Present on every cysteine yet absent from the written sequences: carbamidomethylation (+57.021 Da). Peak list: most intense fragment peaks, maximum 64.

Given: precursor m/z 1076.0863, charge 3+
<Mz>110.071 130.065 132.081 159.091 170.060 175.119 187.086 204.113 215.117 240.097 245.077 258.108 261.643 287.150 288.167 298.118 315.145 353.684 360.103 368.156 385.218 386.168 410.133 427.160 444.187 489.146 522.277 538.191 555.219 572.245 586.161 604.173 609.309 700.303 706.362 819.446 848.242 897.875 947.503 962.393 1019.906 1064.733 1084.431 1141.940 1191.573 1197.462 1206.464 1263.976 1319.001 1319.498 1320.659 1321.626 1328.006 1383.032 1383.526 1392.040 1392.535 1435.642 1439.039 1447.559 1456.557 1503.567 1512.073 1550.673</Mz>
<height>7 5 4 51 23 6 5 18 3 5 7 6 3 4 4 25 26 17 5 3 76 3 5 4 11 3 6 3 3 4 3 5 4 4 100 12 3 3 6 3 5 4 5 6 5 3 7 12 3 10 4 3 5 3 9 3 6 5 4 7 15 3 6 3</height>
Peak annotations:
110.07  imm H
159.09  imm W
175.12  y1
240.10  int. QE-H2O
245.08  int. DE
258.11  int. QE
261.64  y4^2
287.15  a2
288.17  y2
298.12  b2-NH3
315.15  b2
353.68  y6^2
360.10  int. DED
368.16  int. QEQ-H2O
385.22  y3
386.17  int. QEQ
427.16  b3-NH3
444.19  b3
489.15  int. DEDE
522.28  y4
555.22  b4-NH3
572.25  b4
609.31  y5
700.30  b5
706.36  y6
819.45  y7
897.88  y15^2
947.50  y8
962.39  y16^2
1019.91  y17^2
1084.43  y18^2
1141.94  y19^2
1191.57  y10
1197.46  y20-H2O^2
1206.46  y20^2
1263.98  y21^2
1319.00  y22-H2O^2
1319.50  y22-NH3^2
1328.01  y22^2
1383.03  y23-H2O^2
1383.53  y23-NH3^2
1392.04  y23^2
1392.54  y23^2+i
1435.64  y12
1447.56  y24-H2O^2
1456.56  y24^2
1512.07  y25-NH3^2
1550.67  y13
Likeliest peptide: WQEQQDEDEDEDEDDEDEQIPSHPP[+15.9949]R (0.80); else WQEQQDEDEDEDEDDEDEQIPSHP[+15.9949]PR (0.05)
The site of the modification is ambiguous.
Protein's organism: Glycine max | Neutral mass: 3225.237 Da

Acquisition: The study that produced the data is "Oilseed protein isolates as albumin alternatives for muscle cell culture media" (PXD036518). Recorded for this sample: organism: Glycine max; material: soybean protein isolate; extract: alkaline extraction, acid precipitation, soluble at pH 7.2, ultrafiltration 3 kDa. Protein cleavage by trypsin. Measured on Orbitrap Exploris 480 (HCD).